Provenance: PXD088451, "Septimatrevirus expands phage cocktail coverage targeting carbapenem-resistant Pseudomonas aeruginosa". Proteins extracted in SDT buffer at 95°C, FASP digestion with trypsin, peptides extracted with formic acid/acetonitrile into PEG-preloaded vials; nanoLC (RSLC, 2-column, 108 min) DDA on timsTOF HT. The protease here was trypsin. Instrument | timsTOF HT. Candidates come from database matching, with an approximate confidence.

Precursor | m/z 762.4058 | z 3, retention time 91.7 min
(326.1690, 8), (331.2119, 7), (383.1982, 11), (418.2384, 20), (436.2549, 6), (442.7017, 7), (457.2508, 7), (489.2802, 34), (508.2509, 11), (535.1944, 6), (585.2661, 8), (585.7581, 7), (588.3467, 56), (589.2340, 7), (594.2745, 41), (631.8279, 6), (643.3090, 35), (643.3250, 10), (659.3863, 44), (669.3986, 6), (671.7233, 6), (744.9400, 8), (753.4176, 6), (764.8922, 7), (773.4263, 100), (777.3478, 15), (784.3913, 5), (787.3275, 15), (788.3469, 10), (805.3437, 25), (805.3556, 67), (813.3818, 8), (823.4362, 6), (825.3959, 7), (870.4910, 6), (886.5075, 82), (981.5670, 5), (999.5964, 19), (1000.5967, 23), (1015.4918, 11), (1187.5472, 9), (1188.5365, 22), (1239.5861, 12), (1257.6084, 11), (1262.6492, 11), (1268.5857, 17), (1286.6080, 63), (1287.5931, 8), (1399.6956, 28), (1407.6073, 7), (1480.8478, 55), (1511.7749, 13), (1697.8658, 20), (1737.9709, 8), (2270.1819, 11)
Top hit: [+57.0215]-ITC[+57.0215]TNGTPIDGVLINAVASVGR
How sure: low, 50%
Other contenders: none found
Peak labels:
773.4263 y8
886.5075 y9
805.3556 b7
1286.6080 b12
588.3467 y6
1480.8478 y15
659.3863 y7
489.2802 y5
1399.6956 b13
1000.5967 y10+i
418.2384 y4
1697.8658 b16
999.5964 y10
1268.5857 b12-H2O
787.3275 b7-H2O
1015.4918 b9
1187.5472 b11
331.2119 y3
981.5670 y10-H2O